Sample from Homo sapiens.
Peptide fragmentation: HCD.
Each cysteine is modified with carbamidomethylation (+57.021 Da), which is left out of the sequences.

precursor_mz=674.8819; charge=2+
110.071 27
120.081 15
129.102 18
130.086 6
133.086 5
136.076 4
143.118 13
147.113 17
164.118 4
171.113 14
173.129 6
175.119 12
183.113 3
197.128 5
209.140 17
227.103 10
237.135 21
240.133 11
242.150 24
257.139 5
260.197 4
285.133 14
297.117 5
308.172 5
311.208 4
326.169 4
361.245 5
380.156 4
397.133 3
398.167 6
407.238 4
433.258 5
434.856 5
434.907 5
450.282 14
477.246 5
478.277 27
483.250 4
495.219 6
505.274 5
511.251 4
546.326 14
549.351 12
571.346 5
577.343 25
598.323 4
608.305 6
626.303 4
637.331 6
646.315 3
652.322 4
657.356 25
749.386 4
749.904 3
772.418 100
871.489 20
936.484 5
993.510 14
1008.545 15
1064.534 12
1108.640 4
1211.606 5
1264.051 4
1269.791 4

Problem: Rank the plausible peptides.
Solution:
  GLAVHVPEGQTIK (confidence 99%)

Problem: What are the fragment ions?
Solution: 110.071 (H immonium); 129.102 (y1-H2O); 130.086 (y1-NH3); 143.118 (a2); 147.113 (y1); 171.113 (b2); 197.128 (int. VP); 209.140 (int. VH-CO); 227.103 (int. PE); 237.135 (int. VH); 242.150 (b3); 260.197 (y2); 308.172 (int. AVH); 326.169 (int. VPE); 361.245 (y3); 407.238 (int. AVHV); 433.258 (int. VHVP); 450.282 (a5); 478.277 (b5); 546.326 (y5); 549.351 (a6); 577.343 (b6); 657.356 (y6-H2O); 772.418 (y7); 871.489 (y8); 1008.545 (y9)

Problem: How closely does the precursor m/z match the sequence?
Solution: The theoretical value, m/z 674.8828, yields a relative error of -1.3 ppm.

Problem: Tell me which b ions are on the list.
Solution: b2, b3, b5 and b6.

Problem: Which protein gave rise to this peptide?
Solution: G protein-coupled receptor kinase 6 (GRK6, P43250), residues 331 to 343.